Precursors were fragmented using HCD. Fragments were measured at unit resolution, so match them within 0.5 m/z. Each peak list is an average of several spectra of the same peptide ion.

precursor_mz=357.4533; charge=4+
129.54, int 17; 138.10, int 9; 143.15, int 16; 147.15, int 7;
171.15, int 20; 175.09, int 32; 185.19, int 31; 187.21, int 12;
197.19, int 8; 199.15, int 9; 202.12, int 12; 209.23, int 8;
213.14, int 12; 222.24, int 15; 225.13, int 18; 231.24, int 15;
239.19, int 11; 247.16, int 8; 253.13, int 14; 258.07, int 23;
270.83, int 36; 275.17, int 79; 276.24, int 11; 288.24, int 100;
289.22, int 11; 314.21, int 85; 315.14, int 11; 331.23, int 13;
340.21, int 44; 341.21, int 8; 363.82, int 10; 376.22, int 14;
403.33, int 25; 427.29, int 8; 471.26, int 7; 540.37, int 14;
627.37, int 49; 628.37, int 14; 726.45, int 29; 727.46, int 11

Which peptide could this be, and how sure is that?
* HHTILVVSHDLR: firm

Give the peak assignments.
  138.10 b2 2+
  175.09 y1
  202.12 y3 2+
  247.16 a2
  270.83 y4 2+
  275.17 b2
  288.24 y2
  363.82 y6 2+
  376.22 b3
  403.33 y3
  471.26 b4-H2O
  540.37 y4
  627.37 y5
  628.37 y5 isotope
  726.45 y6
  727.46 y6 isotope

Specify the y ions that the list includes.
y1, y2, y3, y4, y5 and y6.

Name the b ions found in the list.
b2 and b3.

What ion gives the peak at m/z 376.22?
m/z 376.22 is b3: the first 3 residues (HHT), charge 1+.

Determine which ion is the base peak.
The peak at m/z 288.24 is assigned to y2, which represents the last 2 residues (LR), charge 1+.